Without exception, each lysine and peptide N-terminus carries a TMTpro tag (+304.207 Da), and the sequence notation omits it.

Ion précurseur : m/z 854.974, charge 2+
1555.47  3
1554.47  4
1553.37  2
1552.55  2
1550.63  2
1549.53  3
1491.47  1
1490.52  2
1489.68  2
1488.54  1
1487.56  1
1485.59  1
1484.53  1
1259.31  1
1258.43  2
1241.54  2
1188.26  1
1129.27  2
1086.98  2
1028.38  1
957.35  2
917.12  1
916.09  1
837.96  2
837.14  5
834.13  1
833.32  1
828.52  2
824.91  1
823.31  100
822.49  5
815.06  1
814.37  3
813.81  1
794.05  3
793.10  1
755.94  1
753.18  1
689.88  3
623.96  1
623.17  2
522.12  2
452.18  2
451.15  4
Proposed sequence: M(+15.99)ETAYGLTAK (prob. 90%)
Elemental formula: C63[13C]14H127N13[15N]4O23S | Calculated mass: 1707.9363 Da | Backbone bonds with an ion: 2 of 9 | Precursor neutral mass: 1707.933 Da
Peak labels: 451.15 is y1+, 623.17 is y3+, 1241.54 is b9-NH3+

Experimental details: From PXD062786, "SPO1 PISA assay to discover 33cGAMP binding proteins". Sample organism: Bacillus phage SPO1. Experimental condition: material: phage-infected cell lysate; extract: soluble protein after heat treatment (PISA); multiplexed conditions: buffer control, 3′3′-cGAMP 200 µM, 3′3′-cGG 200 µM; heat gradient 48–58 °C. Protein digestion was performed with trypsin. The instrument was Orbitrap Eclipse, and the fragmentation method was CID. Fragment tolerance: 0.5 m/z.